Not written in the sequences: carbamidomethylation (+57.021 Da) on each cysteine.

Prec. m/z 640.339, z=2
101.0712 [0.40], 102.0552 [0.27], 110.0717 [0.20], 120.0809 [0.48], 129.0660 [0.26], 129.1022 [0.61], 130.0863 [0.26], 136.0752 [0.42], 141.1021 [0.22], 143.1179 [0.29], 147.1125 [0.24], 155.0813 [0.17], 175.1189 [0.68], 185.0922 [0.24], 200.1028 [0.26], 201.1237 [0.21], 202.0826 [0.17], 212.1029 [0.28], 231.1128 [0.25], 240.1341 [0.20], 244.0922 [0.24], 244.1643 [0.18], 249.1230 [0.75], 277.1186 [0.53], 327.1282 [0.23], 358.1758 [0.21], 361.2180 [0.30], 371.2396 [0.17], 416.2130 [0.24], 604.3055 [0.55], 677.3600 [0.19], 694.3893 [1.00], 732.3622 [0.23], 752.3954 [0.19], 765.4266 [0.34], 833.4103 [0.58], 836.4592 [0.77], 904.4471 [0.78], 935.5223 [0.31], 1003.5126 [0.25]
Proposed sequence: TN[Deamidated]GAVAAPPEPVR
Match confidence: strong, 90%
Modifications: deamidation on N2; Chemical formula: C55H90N16O19; Calculated monoisotopic mass: 1278.6568 Da; Bonds covered: 6 of 12; Observed mass: 1278.663 Da
Identified fragments:
m/z 102.0552: immonium E
m/z 175.1189: y1+
m/z 240.1341: AAP internal
m/z 244.0922: N[Deamidated]GA internal
m/z 327.1282: b4-H2O+
m/z 371.2396: y3+
m/z 677.3600: y6-NH3+
m/z 694.3893: y6+
m/z 765.4266: y7+
m/z 836.4592: y8+
m/z 935.5223: y9+

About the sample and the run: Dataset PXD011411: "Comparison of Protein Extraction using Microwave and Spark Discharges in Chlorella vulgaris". The biological source of the sample is Chlorella vulgaris. The sample: material: whole cells; treatment: spark discharge; extract: pellet; time: directly processed. The enzyme used for digestion was trypsin. Fragmentation: HCD; instrument: Q Exactive.